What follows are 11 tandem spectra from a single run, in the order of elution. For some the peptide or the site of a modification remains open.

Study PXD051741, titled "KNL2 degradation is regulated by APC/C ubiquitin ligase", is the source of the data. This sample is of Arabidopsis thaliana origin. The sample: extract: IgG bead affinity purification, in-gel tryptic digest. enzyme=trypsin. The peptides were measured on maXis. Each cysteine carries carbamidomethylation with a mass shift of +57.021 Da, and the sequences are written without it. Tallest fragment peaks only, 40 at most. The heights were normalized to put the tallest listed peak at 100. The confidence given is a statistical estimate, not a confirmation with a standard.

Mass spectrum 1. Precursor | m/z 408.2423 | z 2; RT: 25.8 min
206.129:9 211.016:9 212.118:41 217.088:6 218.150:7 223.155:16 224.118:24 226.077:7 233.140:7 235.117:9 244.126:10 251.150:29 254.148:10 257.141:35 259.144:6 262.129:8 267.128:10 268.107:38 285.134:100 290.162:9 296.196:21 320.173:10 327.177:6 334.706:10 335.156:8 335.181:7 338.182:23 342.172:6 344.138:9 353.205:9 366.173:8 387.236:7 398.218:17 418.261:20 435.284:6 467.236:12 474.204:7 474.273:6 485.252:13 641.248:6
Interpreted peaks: 218.150 (y2), 257.141 (a2), 267.128 (b2-H2O), 285.134 (b2), 320.173 (HLS-H2O internal), 334.706 (y6++), 338.182 (HLS internal), 398.218 (b3), 418.261 (y4), 467.236 (b4-H2O), 485.252 (b4)
Ranking:
1) FHLSLAK, probability 90%
Formula: C39H62N10O9; Neutral mass: 814.470 Da

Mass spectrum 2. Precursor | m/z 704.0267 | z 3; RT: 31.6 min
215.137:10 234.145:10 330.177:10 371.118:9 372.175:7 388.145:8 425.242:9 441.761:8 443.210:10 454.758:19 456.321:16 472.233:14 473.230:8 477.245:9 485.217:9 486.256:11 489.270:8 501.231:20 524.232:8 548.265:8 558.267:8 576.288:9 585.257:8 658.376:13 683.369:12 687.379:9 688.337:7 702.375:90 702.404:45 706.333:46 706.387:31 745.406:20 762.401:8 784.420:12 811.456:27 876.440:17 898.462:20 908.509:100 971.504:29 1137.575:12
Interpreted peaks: 234.145 (y2), 477.245 (y9-H2O++), 486.256 (y9++), 658.376 (y6), 683.369 (b7), 745.406 (y7), 784.420 (b8), 898.462 (b9), 971.504 (y9)
Ranking:
1) KLGDPTATNPGSPESPVEVSK, probability 90%
Formula: C90H148N24O34; Neutral mass: 2109.058 Da

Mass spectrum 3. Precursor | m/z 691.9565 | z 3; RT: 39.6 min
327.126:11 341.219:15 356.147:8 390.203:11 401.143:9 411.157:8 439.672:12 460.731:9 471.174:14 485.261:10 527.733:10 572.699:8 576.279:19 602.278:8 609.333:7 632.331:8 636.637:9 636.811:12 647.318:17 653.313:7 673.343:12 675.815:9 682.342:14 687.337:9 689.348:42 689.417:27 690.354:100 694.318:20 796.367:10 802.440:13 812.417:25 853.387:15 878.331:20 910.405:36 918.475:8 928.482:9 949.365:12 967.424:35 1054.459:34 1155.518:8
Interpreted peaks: 390.203 (y3), 527.733 (y10++), 576.279 (y4), 796.367 (y6), 853.387 (y7), 878.331 (b8), 910.405 (y8), 949.365 (b9), 967.424 (y9), 1054.459 (y10)
Ranking:
1) DNNQDYAGAASGGGGYWQDK, probability 90%
Formula: C87H120N26O34; Neutral mass: 2072.848 Da

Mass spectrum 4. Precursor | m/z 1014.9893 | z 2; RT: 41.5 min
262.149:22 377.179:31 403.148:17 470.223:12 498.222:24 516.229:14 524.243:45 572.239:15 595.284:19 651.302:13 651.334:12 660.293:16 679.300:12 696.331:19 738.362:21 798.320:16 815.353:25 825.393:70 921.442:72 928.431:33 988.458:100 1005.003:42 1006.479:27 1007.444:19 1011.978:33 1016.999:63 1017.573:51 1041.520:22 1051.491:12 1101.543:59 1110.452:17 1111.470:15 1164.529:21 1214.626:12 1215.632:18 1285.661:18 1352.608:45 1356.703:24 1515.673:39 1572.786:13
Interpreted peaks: 403.148 (DDTA internal), 651.334 (y7), 738.362 (y8), 798.320 (b8-NH3), 815.353 (b8), 825.393 (y9), 928.431 (b9), 988.458 (y10), 1006.479 (p-NH3++), 1041.520 (b10), 1101.543 (y11), 1214.626 (y12), 1285.661 (y13), 1356.703 (y14), 1572.786 (y16)
Ranking:
1) VNQDDTAALLYSSGTTGTSK, probability 99%
Formula: C84H137N23O35; Neutral mass: 2027.964 Da

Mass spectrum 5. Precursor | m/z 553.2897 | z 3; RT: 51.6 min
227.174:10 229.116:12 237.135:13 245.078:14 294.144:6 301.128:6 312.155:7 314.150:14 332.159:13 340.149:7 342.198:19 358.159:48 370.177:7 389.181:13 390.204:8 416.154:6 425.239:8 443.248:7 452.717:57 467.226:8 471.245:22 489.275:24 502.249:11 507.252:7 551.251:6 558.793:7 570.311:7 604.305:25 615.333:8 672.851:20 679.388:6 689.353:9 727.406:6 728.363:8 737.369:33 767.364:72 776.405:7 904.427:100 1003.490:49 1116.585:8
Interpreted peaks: 227.174 (LL internal), 229.116 (DL internal), 237.135 (VH internal), 245.078 (ED internal), 294.144 (y5-NH3++), 301.128 (HY internal), 340.149 (LED-H2O internal), 358.159 (LED internal), 416.154 (HYD internal), 452.717 (y7++), 471.245 (LEDL internal), 489.275 (y4), 502.249 (y8++), 558.793 (y9++), 604.305 (y5), 615.333 (y10++), 672.851 (y11++), 728.363 (y12-H2O++), 737.369 (y12++), 767.364 (y6), 904.427 (y7), 1003.490 (y8), 1116.585 (y9)
Ranking:
1) ALEDLLVHYDNTVR, probability 99%
Formula: C73H116N20O24; Neutral mass: 1656.847 Da

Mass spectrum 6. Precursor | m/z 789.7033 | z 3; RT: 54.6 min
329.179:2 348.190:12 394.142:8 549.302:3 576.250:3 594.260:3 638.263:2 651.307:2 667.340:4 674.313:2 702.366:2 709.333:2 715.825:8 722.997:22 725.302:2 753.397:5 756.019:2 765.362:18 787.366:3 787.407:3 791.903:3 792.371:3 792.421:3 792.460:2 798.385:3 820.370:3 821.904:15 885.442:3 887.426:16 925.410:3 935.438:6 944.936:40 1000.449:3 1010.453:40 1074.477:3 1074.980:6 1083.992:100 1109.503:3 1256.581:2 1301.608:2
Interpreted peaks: 348.190 (b3), 394.142 (FMD internal), 576.250 (b5-H2O), 594.260 (b5), 651.307 (y11++), 667.340 (y6), 715.825 (y12++), 722.997 (y18+++), 725.302 (b6), 756.019 (y19+++), 765.362 (y13++), 798.385 (y7), 820.370 (b7-H2O), 821.904 (y14++), 887.426 (y15++), 935.438 (y8), 1010.453 (y17++), 1074.980 (y18-H2O++), 1083.992 (y18++), 1301.608 (y11)
Ranking:
1) TVFMDMLVEQTHHMSTFNAK, probability 99%
Formula: C103H159N27O31S3; Neutral mass: 2366.088 Da

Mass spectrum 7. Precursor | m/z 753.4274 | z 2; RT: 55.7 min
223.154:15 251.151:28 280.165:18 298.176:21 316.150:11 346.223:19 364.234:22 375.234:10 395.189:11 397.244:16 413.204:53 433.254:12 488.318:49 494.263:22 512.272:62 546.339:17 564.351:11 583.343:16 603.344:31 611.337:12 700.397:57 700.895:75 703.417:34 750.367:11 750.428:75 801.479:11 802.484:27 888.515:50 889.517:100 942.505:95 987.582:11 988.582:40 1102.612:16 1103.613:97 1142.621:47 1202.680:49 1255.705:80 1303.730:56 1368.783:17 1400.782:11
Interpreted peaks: 223.154 (a2), 251.151 (b2), 280.165 (SIP-H2O internal), 298.176 (SIP internal), 346.223 (b3-H2O), 364.234 (b3), 433.254 (b4-H2O), 546.339 (b5-H2O), 564.351 (b5), 942.505 (y7), 1142.621 (y9), 1255.705 (y10), 1368.783 (y11)
Ranking:
1) HLISIPIWEELR, probability 90%
Formula: C71H112N18O18; Neutral mass: 1504.840 Da

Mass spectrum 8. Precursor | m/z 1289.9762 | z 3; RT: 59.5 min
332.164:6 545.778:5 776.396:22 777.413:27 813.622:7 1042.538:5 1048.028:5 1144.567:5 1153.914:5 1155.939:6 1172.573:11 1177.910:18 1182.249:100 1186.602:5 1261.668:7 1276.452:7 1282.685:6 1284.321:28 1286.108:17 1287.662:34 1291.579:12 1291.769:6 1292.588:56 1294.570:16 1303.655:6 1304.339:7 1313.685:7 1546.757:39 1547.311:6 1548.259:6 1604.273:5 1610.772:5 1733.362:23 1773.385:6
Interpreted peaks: 332.164 (b3), 776.396 (b7), 1186.602 (b12), 1284.321 (p-NH3+++), 1546.757 (y33++), 1733.362 (y36++)
Ranking:
1) SLMAPYLPQGGAGGGGSPYSEGGALYALGLIHANHGEGIK, probability 60%
2) something unlisted, probability 40%
Neutral mass: 3866.907 Da

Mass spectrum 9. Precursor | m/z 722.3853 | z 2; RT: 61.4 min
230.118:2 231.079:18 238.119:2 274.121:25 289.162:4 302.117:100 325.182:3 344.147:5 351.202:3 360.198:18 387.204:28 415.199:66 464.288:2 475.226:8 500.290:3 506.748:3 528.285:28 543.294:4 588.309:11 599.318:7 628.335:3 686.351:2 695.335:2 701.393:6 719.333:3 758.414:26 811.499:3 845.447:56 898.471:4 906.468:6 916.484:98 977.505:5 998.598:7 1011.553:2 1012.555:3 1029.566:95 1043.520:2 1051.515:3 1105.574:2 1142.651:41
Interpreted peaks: 274.121 (a3), 302.117 (b3), 387.204 (a4), 415.199 (b4), 500.290 (a5), 528.285 (b5), 599.318 (b6), 845.447 (y8), 898.471 (y9-H2O), 916.484 (y9), 1011.553 (y10-H2O), 1012.555 (y10-H2O 13C), 1029.566 (y10), 1142.651 (y11)
Ranking:
1) [Acetyl]-MAGLLAWAADVVGK, probability 85%
2) something unlisted, probability 15%
Formula: C66H106N16O18S; Neutral mass: 1442.756 Da

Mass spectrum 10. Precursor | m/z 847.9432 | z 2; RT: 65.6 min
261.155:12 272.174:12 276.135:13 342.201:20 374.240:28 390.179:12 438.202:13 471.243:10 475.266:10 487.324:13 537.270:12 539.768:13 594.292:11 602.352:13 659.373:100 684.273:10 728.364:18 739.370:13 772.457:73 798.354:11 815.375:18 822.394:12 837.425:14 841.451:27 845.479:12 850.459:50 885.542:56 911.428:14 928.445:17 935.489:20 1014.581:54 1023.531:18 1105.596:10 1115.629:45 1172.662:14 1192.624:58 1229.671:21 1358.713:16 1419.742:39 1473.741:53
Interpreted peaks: 276.135 (b2), 390.179 (b3), 594.292 (y5), 822.394 (y7), 935.489 (y8), 1105.596 (y10), 1192.624 (y11), 1419.742 (y13)
Ranking:
1) FQNISGLLEVLCSSK, probability 99%
Formula: C74H123N19O24S; Neutral mass: 1693.872 Da

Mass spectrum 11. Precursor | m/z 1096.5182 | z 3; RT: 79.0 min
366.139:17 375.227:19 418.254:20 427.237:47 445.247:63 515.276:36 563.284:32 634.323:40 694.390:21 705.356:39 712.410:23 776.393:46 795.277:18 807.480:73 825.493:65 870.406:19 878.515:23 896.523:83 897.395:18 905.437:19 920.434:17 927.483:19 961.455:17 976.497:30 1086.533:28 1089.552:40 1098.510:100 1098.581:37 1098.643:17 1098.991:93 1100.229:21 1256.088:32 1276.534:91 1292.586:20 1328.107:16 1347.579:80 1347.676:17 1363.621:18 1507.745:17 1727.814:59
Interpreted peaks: 375.227 (y3), 563.284 (y5), 634.323 (y6), 705.356 (y7), 776.393 (y8), 905.437 (y9), 1089.552 (y11)
Ranking:
1) YDPSENEDLHVLVEAETQEALEAAAGMVEK, probability 60%
2) something unlisted, probability 40%
Neutral mass: 3286.533 Da